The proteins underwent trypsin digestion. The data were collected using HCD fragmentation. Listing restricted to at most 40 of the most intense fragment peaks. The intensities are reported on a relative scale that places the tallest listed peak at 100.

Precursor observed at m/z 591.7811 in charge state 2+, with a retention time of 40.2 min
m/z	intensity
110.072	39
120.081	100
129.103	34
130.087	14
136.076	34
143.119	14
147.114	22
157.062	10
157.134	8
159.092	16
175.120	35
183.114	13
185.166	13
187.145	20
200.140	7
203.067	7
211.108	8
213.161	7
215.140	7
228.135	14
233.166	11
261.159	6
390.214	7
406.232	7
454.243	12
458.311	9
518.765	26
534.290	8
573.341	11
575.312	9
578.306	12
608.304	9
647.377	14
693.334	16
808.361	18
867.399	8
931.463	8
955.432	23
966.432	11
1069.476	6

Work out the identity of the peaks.
175.120 y1; 578.306 y5; 693.334 y6; 808.361 y7; 955.432 y8; 1069.476 y9; 228.135 b2; 211.108 b2-NH3; 200.140 a2; 120.081 immonium F

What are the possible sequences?
#1 LNFDDNAAFR: 99%

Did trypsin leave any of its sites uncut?
None.

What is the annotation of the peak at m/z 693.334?
The ion at m/z 693.334 is y6, corresponding to the last 6 residues (DNAAFR), charge 1+.

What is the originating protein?
Succinate--CoA ligase [ADP-forming] subunit beta, mitochondrial (CFC21_083678, A0A9R1I989), residues 251 to 260; it is shared, with other genes numbering 1.

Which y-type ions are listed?
y1, y5, y6, y7, y8 and y9.